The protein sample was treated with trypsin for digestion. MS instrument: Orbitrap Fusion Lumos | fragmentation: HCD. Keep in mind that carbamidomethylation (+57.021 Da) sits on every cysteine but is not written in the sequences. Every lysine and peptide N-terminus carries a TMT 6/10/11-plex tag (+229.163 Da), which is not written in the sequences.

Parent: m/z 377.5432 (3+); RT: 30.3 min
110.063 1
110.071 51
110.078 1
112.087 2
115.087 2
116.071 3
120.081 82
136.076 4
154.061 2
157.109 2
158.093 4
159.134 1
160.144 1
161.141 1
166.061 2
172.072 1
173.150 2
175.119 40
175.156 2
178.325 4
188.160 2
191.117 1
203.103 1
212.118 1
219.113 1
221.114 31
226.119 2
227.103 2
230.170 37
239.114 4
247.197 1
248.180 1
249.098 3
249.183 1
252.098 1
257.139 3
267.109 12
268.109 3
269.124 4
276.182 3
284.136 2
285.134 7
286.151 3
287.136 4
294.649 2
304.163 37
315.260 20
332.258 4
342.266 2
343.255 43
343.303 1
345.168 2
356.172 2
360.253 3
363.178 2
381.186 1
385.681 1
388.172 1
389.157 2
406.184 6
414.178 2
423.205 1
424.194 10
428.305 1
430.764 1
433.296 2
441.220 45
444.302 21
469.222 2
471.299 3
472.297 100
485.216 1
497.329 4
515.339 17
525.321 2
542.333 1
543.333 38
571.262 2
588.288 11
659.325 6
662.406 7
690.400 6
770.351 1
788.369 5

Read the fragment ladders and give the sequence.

The precursor, m/z 377.5432 with charge state 3+, has neutral mass 1129.608 Da.

y ions read from the C-terminal end; the starting point is water plus a proton (19.018):
y1 175.119: +156.101 = R
y2 304.163: +129.044 = E
y3 441.220: +137.057 = H
y4 588.288: +147.068 = F
y5 659.325: +71.037 = A
y6 788.369: +129.044 = E
From the last y ion up to MH+: 342.25 = L/I with the terminal +229.16

b ions in order from the N-terminus, measured from a proton (1.007):
b1 343.255: +342.248 = L/I with the terminal +229.16
b2 472.297: +129.042 = E
b3 543.333: +71.036 = A
b4 690.400: +147.067 = F
How far from the last b ion to MH+ minus water? 422.20 = a gap, left open

Peptide matched to the spectrum: LEAFHER, computed mass 1129.608 Da. The mass differences alone cannot distinguish L from I.

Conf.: 0.99
Ion assignments: 110.071: immonium H, 112.087: immonium R-NH3, 120.081: immonium F, 157.109: y1-H2O, 158.093: y1-NH3, 175.119: y1, 191.117: internal AF-CO, 219.113: internal AF, 221.114: y3 2+, 230.170: tag ion, 239.114: internal HE-CO, 249.098: internal HE-H2O, 257.139: internal FH-CO, 267.109: internal HE, 285.134: internal FH, 286.151: y2-H2O, 287.136: y2-NH3, 294.649: y4 2+, 304.163: y2, 315.260: a1, 343.255: b1, 356.172: internal AFH, 385.681: y6-H2O 2+, 414.178: internal FHE, 424.194: y3-NH3, 441.220: y3, 444.302: a2, 472.297: b2, 485.216: internal EAFH, 515.339: a3, 525.321: b3-H2O, 543.333: b3, 571.262: y4-NH3, 588.288: y4, 659.325: y5, 662.406: a4, 690.400: b4, 770.351: y6-H2O, 788.369: y6